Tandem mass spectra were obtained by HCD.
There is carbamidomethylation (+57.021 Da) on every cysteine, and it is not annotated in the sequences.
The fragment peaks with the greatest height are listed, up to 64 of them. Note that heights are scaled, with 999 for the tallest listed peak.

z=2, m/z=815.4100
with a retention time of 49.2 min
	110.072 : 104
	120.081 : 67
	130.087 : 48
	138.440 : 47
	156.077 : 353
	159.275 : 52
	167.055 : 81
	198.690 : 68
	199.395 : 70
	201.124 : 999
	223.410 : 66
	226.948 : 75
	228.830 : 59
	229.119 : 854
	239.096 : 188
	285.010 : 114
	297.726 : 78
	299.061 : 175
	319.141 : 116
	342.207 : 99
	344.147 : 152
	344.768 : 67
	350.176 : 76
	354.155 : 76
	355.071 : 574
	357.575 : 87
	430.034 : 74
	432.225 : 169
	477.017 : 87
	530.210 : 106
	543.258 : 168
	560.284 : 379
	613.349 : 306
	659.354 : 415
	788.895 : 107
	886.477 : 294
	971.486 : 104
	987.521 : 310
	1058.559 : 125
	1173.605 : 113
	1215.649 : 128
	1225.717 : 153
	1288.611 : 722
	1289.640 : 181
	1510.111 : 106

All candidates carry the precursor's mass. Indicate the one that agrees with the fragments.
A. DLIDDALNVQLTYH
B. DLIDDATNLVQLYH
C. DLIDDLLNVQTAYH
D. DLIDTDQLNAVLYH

B, i.e. DLIDDATNLVQLYH. Matched b and y ion counts: 8 for A, 13 for B, 7 for C and 7 for D.

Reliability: firm
Fragment matches:
| m/z | ion |
|---|---|
| 201.124 | a2 |
| 229.119 | b2 |
| 1288.611 | y11 |
| 659.354 | y5 |
| 560.284 | y4 |
| 156.077 | y1 |
| 987.521 | y8 |
| 886.477 | y7 |
| 432.225 | y3 |
| 543.258 | y4-NH3 |
| 344.147 | IDD internal |
| 1058.559 | y9 |
| 319.141 | y2 |
| 1173.605 | y10 |
| 971.486 | b9 |
| 110.072 | Imm-H |
| 342.207 | b3 |